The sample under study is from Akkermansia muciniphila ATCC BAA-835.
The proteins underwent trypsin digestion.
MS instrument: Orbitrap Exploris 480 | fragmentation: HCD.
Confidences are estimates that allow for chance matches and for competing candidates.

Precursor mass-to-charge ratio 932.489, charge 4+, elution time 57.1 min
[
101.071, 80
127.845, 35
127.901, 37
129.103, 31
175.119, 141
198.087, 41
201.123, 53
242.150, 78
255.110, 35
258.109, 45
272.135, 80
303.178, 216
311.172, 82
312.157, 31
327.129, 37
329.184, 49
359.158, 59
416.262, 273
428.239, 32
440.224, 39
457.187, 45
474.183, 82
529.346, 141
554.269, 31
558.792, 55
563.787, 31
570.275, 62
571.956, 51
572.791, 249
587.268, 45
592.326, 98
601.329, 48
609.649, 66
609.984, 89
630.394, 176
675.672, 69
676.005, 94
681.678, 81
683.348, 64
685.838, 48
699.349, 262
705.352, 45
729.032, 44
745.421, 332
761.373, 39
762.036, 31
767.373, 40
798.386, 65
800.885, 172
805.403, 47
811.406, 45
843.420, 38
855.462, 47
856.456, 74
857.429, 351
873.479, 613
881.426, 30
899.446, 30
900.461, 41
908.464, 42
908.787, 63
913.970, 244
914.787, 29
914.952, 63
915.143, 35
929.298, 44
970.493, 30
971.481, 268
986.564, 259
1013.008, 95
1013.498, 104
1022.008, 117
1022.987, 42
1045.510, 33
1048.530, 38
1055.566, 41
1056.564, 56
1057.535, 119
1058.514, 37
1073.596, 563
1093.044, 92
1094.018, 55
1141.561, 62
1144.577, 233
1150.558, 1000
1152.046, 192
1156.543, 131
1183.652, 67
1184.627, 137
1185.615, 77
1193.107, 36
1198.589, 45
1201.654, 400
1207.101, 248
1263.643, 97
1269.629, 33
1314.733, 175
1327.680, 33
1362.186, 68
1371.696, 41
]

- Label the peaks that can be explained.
  - y1, 175.119
- y2, 303.178
- y3, 416.262
- y4, 529.346
- y5, 630.394
- y6, 745.421
- y7, 873.479
- y8, 986.564
- y9, 1073.596
- y10, 1201.654
- y10(2+), 601.329
- y11, 1314.733
- b2, 272.135
- b4, 440.224
- b5, 554.269
- b7, 811.406
- b9, 1045.510
- b10, 1144.577
- b10(2+), 572.791
- b12(2+), 685.838
- b14(2+), 800.885
- b15(2+), 857.429
- b15(3+), 571.956
- b16(2+), 913.970
- b16(3+), 609.649
- b17(2+), 971.481
- b18(2+), 1022.008
- b18(3+), 681.678
- b19(2+), 1057.535
- b19(3+), 705.352
- b20(2+), 1093.044
- b20(3+), 729.032
- b21(2+), 1150.558
- b21(3+), 767.373
- b22(2+), 1207.101
- b23(2+), 1263.643
- b24(2+), 1327.680
- y7-18, 855.462
- y7-17, 856.456
- y7-18(2+), 428.239
- y9-17, 1056.564
- y10-18, 1183.652
- y10-17, 1184.627
- y10-18(2+), 592.326
- b2-17, 255.110
- b10-18(2+), 563.787
- b18-18(2+), 1013.008
- b18-17(2+), 1013.498
- b21-18(2+), 1141.561
- b22-17(2+), 1198.589
- b25-18(2+), 1362.186
- internal SI, 201.123
- internal LQ, 242.150
- internal AAD, 258.109
- internal LQS-18, 311.172
- internal LQS, 329.184
- internal DTAA, 359.158
- internal PETEL, 570.275
- immonium Q, 101.071
- b16(3+) 13C, 609.984

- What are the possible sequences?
  DRPANEKSFVPETELIDTAADILQSIQDTLLQR
Confidence in the match: 99%

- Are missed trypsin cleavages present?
  1 missed: after K7.

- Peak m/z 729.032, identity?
  The peak at m/z 729.032 is b20(3+): the first 20 residues (DRPANEKSFVPETELIDTAA), charge 3+.